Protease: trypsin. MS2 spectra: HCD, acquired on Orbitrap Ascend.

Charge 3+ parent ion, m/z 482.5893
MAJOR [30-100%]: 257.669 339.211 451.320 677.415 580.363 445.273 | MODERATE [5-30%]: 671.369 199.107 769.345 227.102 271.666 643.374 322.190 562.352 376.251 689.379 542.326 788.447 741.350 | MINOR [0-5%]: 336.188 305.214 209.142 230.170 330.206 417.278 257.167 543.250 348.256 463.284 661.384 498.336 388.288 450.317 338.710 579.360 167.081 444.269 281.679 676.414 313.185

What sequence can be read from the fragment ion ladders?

The precursor at m/z 482.5893 with charge 3+ has a neutral mass of 1444.746 Da.

y series read C-terminus first; origin at water plus a proton (19.018):
y1 451.320: +432.302 = K(+304.21)
y2 580.363: +129.043 = E
y3 677.415: +97.052 = P
Taking the last y ion from MH+ leaves 768.34 = a gap, not read here

The b series is read from the N-terminus and starts from a proton (1.007):
b1 376.251: +375.244 = A with the terminal +304.21
b2 543.250: +166.999 = S(+79.97)
b4 769.345: +226.095 = possibly E + P
MH+ - H2O - last b ion: 658.40 = a gap, not read here

These singly charged ions give only part of the sequence: (tmtpro)-AS(ph)[226.095]PEK(tmtpro).

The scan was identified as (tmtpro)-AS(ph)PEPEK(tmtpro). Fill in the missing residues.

The gap of 226.095 is PE, calculated 226.095.
Its calculated mass is 1444.746 Da, and the precursor gives 1444.746.

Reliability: very high, 99%
Identified fragments: 199.107 int PE-CO, 227.102 int PE, 281.679 y2-H2O^2+, 305.214 whole tag, 330.206 y3-H2O^2+, 339.211 y3^2+, 348.256 a1, 376.251 b1, 445.273 b2-H3PO4, 451.320 y1, 542.326 b3-H3PO4, 543.250 b2, 562.352 y2-H2O, 580.363 y2, 671.369 b4-H3PO4, 677.415 y3, 741.350 a4, 769.345 b4, 788.447 y4-H2O